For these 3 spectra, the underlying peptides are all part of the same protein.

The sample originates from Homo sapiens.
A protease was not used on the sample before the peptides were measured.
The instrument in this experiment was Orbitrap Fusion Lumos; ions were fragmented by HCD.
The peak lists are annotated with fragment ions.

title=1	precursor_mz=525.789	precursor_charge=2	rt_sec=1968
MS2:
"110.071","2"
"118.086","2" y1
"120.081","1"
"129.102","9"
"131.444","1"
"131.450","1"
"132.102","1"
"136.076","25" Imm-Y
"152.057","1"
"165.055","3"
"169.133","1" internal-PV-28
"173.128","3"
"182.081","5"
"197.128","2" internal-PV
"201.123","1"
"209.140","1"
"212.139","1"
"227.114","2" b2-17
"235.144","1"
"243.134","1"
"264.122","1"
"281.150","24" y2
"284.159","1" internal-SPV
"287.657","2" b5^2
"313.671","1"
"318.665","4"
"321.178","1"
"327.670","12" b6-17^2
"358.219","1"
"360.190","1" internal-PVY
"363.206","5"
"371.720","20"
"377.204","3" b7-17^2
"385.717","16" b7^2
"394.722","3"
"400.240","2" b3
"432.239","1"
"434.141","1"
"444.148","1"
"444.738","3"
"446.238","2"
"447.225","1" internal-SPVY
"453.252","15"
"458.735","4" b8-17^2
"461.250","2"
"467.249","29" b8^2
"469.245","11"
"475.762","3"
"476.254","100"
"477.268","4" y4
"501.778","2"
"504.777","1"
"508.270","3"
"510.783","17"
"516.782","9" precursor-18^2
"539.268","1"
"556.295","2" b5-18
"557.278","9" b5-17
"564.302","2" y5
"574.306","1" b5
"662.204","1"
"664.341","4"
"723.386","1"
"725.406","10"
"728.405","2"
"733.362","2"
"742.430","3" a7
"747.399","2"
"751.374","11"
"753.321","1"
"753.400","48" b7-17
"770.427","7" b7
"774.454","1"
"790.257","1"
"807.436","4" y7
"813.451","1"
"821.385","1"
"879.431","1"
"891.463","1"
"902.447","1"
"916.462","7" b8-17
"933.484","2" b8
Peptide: SRRSSPVYV, probability 0.99

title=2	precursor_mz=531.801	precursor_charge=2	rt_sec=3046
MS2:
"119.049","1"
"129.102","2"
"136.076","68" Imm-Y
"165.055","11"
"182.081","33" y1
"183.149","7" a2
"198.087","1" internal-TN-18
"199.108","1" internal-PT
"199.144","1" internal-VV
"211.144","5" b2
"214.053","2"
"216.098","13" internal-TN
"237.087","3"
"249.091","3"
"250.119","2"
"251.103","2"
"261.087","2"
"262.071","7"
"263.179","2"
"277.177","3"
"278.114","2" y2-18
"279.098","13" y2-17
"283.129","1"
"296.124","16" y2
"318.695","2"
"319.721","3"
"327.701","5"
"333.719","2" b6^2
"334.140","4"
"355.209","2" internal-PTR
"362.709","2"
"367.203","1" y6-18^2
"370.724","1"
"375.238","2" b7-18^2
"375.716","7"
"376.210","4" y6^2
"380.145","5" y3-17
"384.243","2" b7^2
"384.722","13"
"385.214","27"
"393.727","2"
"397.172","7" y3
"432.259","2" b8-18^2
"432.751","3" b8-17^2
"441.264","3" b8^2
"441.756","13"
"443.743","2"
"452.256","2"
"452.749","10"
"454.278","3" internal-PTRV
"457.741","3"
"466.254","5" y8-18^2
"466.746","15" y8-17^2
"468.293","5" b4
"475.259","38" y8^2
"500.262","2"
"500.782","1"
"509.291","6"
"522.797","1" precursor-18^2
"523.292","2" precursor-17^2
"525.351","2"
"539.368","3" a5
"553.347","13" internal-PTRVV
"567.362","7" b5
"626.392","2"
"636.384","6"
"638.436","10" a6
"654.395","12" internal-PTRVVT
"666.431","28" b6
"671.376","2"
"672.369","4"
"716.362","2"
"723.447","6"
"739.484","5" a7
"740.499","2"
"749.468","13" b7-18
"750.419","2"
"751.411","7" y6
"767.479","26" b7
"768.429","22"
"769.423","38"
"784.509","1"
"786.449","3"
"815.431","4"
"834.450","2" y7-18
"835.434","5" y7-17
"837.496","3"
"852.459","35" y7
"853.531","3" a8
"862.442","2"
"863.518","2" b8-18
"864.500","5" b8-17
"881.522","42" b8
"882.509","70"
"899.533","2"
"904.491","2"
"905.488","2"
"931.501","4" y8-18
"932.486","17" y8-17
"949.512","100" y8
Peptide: IPTRVVTNY, probability 0.99

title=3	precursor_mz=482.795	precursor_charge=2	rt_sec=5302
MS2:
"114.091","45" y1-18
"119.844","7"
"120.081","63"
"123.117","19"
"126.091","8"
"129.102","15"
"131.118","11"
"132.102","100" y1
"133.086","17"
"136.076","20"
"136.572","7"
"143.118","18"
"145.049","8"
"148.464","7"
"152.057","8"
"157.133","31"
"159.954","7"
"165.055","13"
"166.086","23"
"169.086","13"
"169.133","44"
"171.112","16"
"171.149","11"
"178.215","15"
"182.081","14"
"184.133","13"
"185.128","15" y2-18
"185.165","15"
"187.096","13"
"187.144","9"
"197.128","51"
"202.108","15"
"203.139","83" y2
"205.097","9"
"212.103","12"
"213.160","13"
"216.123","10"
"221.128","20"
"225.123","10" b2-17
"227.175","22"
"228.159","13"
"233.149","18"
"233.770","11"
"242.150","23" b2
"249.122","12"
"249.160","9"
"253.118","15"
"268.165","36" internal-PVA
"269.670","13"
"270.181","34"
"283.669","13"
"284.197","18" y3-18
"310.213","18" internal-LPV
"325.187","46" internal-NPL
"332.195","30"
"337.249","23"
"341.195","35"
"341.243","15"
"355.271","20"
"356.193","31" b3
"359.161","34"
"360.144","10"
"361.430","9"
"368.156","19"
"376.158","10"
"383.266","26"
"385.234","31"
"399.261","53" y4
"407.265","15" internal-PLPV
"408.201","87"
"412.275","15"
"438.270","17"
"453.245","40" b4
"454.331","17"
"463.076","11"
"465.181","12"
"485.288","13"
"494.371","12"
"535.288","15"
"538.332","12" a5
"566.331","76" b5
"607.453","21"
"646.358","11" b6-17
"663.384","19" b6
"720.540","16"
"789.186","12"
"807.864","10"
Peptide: LQNPLPVAL, probability 0.99

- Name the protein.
  Protein-glutamine gamma-glutamyltransferase 2 (TGM2, P21980).

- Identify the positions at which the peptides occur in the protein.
  SRRSSPVYV (212-220), IPTRVVTNY (293-301), LQNPLPVAL (609-617).

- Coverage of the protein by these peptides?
  Sequence coverage is 4% (27 of 687 residues).